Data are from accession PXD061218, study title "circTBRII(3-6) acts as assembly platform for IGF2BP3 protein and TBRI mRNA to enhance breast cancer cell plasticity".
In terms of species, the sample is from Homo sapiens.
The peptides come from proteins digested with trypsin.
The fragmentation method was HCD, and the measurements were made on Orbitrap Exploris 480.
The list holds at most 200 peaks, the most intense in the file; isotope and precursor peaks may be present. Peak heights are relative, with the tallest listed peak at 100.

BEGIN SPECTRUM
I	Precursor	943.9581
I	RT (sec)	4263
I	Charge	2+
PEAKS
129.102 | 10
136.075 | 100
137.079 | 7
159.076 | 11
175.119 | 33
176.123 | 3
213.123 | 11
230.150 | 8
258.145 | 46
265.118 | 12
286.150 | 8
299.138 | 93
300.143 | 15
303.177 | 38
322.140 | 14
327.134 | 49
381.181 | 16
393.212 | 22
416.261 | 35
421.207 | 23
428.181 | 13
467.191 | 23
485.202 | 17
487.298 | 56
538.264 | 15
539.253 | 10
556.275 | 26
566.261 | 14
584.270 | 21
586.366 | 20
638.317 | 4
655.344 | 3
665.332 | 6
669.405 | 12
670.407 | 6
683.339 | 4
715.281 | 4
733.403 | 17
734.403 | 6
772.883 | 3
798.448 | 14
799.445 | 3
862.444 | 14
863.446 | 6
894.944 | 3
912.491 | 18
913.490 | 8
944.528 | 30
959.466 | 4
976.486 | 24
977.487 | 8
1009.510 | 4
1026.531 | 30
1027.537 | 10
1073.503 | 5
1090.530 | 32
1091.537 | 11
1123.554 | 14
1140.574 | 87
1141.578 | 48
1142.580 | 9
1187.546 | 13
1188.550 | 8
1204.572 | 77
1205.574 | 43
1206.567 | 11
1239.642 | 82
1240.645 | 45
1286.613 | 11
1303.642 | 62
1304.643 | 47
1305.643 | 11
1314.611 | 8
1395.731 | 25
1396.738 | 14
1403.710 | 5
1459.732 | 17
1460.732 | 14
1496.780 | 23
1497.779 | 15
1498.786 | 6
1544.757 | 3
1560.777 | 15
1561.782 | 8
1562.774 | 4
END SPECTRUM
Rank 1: YYTGVVNNNEM[Oxidation]VALQR
Est. probability: 99%
Not ruled out: none in contention
Formula: C81H127N23O27S; Precursor error: +1.3 ppm; Cleavages seen: 14 of 15; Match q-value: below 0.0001; From protein: Helicase-like transcription factor (HLTF, Q14527); Organism: Homo sapiens; Order not fixed by the main ion series: none
Fragment assignments: 136.08 Imm-Y, 137.08 Imm-Y isotope, 159.08 internal TG, 175.12 y1, 176.12 y1 isotope, 258.15 internal TGV, 265.12 internal YT, 286.15 y2-NH3, 299.14 a2, 300.14 a2 isotope, 303.18 y2, 322.14 internal YTG, 327.13 b2, 416.26 y3, 421.21 internal YTGV, 428.18 b3, 467.19 b4-H2O, 485.20 b4, 487.30 y4, 556.28 a5, 566.26 b5-H2O, 584.27 b5, 586.37 y5, 655.34 a6, 665.33 b6-H2O, 669.41 y6-CH4SO, 670.41 y6-CH4SO isotope, 683.34 b6, 733.40 y6, 734.40 y6 isotope, 798.45 y7-CH4SO, 799.45 y7-CH4SO isotope, 862.44 y7, 863.45 y7 isotope, 912.49 y8-CH4SO, 913.49 y8-CH4SO isotope, 959.47 y8-NH3, 976.49 y8, 977.49 y8 isotope, 1026.53 y9-CH4SO, 1027.54 y9-CH4SO isotope, 1073.50 y9-NH3, 1090.53 y9, 1091.54 y9 isotope, 1140.57 y10-CH4SO, 1141.58 y10-CH4SO isotope, 1142.58 y10-CH4SO 2nd isotope, 1187.55 y10-NH3, 1188.55 y10-NH3 isotope, 1204.57 y10, 1205.57 y10 isotope, 1206.57 y10 2nd isotope, 1239.64 y11-CH4SO, 1240.65 y11-CH4SO isotope, 1286.61 y11-NH3, 1303.64 y11, 1304.64 y11 isotope, 1305.64 y11 2nd isotope, 1395.73 y13-CH4SO, 1396.74 y13-CH4SO isotope, 1459.73 y13, 1460.73 y13 isotope, 1496.78 y14-CH4SO, 1497.78 y14-CH4SO isotope, 1498.79 y14-CH4SO 2nd isotope, 1560.78 y14, 1561.78 y14 isotope, 1562.77 y14 2nd isotope